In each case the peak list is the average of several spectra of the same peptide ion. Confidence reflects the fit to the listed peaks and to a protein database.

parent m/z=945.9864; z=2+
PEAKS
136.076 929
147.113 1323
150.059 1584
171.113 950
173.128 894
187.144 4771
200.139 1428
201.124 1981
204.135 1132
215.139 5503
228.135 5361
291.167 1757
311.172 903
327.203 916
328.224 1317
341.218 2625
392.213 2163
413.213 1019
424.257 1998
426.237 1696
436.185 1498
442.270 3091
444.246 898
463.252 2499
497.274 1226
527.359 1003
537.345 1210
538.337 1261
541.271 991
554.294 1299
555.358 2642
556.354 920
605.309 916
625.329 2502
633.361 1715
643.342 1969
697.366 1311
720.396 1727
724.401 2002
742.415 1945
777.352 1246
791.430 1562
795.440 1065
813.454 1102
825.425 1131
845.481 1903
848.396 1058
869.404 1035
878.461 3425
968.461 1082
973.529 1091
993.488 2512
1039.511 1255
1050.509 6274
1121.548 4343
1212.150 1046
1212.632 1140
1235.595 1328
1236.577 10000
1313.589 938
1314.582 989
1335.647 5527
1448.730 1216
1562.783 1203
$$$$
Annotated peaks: {"147.11": "y(1) +K", "204.14": "y(2) +G", "291.17": "y(3) +S", "392.21": "y(4) +T", "463.25": "y(5) +A", "633.36": "y(7) +GL", "720.40": "y(8) +S", "791.43": "y(9) +A", "878.46": "y(10) +S", "993.49": "y(11) +N[+0.9840]", "1050.51": "y(12) +G", "1121.55": "y(13) +A", "1236.58": "y(14) +N[+0.9840]", "1335.65": "y(15) +V", "1448.73": "y(16) +L", "215.14": "b(2) +TI", "328.22": "b(3) +L", "187.14": "a(2)", "171.11": "int(GL)"}
Likeliest peptide: TILN[+0.9840]LVN[+0.9840]AGN[+0.9840]SASGLATSGK
Confidence in the match: 99%
Runners-up: none
Elemental formula: C79H135N21O32 | From protein: Antigen 43 (flu, P39180) | Residues the ladder does not order: T1-I2, G14-L15

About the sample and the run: Source organism: Escherichia coli. Tandem mass spectra were obtained by HCD.